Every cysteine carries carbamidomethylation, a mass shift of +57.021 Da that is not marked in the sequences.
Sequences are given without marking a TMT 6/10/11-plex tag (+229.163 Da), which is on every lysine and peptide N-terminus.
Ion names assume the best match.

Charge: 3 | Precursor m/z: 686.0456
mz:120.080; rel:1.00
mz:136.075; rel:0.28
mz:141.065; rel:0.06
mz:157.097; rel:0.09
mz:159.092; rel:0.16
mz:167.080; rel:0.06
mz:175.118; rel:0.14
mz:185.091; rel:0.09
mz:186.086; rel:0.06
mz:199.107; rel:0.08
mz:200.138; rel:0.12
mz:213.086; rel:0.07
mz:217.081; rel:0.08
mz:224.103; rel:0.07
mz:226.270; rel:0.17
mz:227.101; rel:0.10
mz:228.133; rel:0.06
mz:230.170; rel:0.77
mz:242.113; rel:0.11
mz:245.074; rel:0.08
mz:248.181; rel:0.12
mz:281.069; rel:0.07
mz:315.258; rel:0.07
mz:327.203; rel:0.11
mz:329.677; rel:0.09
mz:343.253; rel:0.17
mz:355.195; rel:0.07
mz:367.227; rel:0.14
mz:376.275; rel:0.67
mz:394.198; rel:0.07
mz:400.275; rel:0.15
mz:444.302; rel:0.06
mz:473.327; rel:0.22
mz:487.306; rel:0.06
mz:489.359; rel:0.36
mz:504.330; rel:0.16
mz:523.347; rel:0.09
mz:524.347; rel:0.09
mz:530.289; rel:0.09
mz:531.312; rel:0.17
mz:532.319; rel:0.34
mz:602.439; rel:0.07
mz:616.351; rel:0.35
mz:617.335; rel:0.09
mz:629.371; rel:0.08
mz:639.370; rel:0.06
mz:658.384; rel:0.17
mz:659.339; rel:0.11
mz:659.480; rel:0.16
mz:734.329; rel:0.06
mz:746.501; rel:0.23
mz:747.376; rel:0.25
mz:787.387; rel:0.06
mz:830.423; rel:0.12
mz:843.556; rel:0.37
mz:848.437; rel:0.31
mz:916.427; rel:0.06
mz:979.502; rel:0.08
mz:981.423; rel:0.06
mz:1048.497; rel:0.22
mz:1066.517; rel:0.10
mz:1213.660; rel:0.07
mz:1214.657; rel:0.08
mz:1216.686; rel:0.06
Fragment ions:
mz,ion
376.28,y1 +K
489.36,y2 +I
602.44,y3 +I
746.50,y5 +SG
843.56,y6 +P
343.25,b1 +I
444.30,b2 +T
616.35,b4 +GD
848.44,b6 +MT
1066.52,b8 +MS
487.31,y7-NH3++
830.42,b6-H2O
1048.50,b8-H2O
315.26,a1
473.33,a3
157.10,int PS-CO
167.08,int PS-H2O
185.09,int PS
224.10,int PSG-H2O
242.11,int PSG
355.20,int PSGI
120.08,Imm-F
230.17,intact tag
Proposed sequence: ITGDMTMSFPSGIIK (near certain)
Modifications: only the fixed ones
Matched intensity: 55%
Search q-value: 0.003
Protein: F-BAR domain only protein 2 (FCHO2, Q0JRZ9)
Location: 569-583
Taxon: Homo sapiens

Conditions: The sample under study is from Homo sapiens. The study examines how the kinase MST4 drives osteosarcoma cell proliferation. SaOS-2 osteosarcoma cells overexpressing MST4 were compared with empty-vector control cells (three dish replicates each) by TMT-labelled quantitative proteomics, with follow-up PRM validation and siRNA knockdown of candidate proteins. The sample: strain: SaOS-2; material: osteosarcoma cells; tmt mix: MST4 overexpression and empty vector control, three replicates each. Enzyme used for proteolysis: trypsin. Acquisition: HCD on Orbitrap Fusion.